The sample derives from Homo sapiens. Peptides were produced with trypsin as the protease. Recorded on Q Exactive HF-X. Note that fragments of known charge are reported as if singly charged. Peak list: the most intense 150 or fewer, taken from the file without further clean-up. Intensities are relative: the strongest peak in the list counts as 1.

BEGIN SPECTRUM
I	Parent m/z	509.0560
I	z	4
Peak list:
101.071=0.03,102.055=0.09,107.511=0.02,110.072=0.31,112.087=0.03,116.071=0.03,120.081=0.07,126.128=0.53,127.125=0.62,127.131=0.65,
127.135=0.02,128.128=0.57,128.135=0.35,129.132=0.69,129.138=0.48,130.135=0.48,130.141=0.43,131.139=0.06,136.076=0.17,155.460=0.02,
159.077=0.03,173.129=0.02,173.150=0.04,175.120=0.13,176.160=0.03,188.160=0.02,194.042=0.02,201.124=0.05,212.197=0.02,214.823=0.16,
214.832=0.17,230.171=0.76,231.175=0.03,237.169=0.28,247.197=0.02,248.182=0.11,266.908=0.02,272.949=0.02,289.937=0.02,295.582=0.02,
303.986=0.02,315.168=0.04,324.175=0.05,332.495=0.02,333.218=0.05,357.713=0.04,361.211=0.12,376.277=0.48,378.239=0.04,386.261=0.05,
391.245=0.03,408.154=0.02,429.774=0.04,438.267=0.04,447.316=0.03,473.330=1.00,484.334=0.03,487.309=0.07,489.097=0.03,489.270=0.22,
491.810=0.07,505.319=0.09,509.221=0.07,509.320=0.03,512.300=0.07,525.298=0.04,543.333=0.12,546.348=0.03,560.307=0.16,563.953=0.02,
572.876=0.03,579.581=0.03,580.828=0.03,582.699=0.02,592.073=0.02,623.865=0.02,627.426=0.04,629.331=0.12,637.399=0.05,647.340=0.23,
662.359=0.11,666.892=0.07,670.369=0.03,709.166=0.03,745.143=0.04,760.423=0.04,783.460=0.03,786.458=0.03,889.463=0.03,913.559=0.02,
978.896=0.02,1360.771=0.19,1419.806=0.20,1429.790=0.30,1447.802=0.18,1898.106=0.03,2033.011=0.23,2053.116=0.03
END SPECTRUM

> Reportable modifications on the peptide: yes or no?
Yes, it bears a TMT 6/10/11-plex tag on the N-terminus, a TMT 6/10/11-plex tag on K7 and a TMT 6/10/11-plex tag on K13.

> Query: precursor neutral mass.
With 1.00728 as the proton mass, (m/z − 1.00728) × 4 = 2032.195 Da.

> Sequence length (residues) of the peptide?
13 amino acid residues.

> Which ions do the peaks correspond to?
376.277 (y1), 473.330 (y2), 237.169 (y2++), 572.876 (y7++), 637.399 (y8++), 361.211 (b1), 489.270 (b2), 560.307 (b3), 647.340 (b4), 760.423 (b5), 889.463 (b6), 623.865 (b7++), 1360.771 (b9), 1447.802 (b10), 629.331 (b4-H2O), 1429.790 (b10-H2O), 333.218 (a1), 1419.806 (a10), 159.077 (internal AS), 173.129 (internal SI-CO), 201.124 (internal SI), 315.168 (internal GGSL), 487.309 (internal EK(tmt)), 101.071 (imm. Q), 102.055 (imm. E), 230.171 (whole tag), 126.128 (tag reporter), 127.125 (tag reporter), 127.131 (tag reporter), 127.135 (tag reporter), 128.128 (tag reporter), 128.135 (tag reporter), 129.132 (tag reporter), 129.138 (tag reporter), 130.135 (tag reporter), 130.141 (tag reporter), 131.139 (tag reporter), 231.175 (whole tag isotope)

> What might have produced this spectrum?
1) (tmt)-MQASIEK(tmt)GGSLPK(tmt) 99%

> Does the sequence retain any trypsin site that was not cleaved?
The sequence shows 1: after K7.